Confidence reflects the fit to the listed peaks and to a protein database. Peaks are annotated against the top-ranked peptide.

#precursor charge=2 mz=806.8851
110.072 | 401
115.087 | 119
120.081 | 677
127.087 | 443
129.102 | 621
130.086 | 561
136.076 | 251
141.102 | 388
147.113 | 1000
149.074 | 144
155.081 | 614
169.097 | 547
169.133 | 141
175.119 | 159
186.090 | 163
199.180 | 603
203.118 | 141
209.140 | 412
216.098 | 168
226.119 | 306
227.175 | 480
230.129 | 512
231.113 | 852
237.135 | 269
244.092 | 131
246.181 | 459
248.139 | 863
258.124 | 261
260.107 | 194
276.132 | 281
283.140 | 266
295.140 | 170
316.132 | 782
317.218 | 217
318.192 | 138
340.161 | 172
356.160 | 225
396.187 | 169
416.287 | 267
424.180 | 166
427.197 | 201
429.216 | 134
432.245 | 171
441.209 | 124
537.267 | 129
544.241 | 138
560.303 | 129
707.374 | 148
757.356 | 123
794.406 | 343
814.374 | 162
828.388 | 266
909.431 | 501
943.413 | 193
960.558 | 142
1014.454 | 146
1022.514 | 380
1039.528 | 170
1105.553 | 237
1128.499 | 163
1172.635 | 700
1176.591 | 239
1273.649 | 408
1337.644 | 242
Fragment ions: 120.08 immonium F, 129.10 y1-18, 130.09 y1-17, 147.11 y1, 246.18 y2, 248.14 a2, 258.12 b2-18, 276.13 b2, 316.13 int. PAM[Oxidation], 317.22 y3, 356.16 b3-17, 427.20 b4-17, 429.22 int. PAM[Oxidation]I, 432.25 y4, 544.24 int. PAM[Oxidation]ID, 560.30 y5, 707.37 y6, 794.41 y7, 909.43 y8, 1022.51 y9, 1105.55 y10-64, 1176.59 y11-64, 1273.65 y12-64, 1337.64 y12
Best match: QFPAM[Oxidation]IDSFQDAVK
Estimated confidence: 0.99
Alternative assignments: none
Formula: C72H109N17O23S
Monoisotopic mass: 1611.7603 Da
Precursor mass error: -2.9 ppm
Intensity explained: 45%
Bond coverage: 10 of 13
Measured neutral mass: 1611.756 Da
Residues the ladder does not order: Q1-F2, P3-M5

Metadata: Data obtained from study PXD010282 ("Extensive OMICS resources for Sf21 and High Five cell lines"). Species in the dataset: Spodoptera frugiperda and Trichoplusia ni. The sample: strain: Sf21; material: cells; extract: tryptic peptides, high pH reversed-phase prefractionated; method: MaxQuant Andromeda peak list, HCD FTMS. Peptides were generated by digestion with trypsin. Note that fragments of known charge are reported as if singly charged.